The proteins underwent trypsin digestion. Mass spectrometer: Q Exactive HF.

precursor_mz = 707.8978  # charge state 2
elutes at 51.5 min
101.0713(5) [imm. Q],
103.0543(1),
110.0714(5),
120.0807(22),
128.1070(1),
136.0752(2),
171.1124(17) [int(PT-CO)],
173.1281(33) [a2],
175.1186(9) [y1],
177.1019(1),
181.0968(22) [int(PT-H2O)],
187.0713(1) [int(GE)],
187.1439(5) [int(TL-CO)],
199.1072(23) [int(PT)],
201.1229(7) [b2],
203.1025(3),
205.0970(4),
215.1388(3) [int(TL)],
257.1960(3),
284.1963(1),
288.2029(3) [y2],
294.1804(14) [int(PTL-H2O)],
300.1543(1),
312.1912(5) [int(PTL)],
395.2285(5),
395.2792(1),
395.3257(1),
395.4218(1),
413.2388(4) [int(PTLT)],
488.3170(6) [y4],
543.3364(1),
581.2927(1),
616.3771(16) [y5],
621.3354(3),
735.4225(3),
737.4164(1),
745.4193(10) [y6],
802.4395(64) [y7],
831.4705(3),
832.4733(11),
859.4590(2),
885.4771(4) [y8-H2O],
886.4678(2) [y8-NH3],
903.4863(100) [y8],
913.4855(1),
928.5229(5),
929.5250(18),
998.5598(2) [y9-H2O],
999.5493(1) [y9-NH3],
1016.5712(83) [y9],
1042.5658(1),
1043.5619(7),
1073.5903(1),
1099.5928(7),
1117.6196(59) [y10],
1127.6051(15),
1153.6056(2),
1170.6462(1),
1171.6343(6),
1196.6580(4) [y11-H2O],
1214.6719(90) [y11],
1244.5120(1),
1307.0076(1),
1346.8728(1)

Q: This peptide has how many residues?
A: It has 13 residues.

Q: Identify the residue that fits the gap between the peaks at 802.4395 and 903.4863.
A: Gap 101.0468: threonine (T), residue mass 101.0477.

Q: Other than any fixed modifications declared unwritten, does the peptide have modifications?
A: No, none to report.

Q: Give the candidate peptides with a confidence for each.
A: TVPTLTGEQSILR
Est. probability: 0.99
Another precursor seems to contribute: FGEESPYHQNPPLSVYPR/3 at m/z 706.34, with 205.0970 = b2, 621.3354 = y5, 831.4705 = y7, 928.5229 = y8, 1042.5658 = y9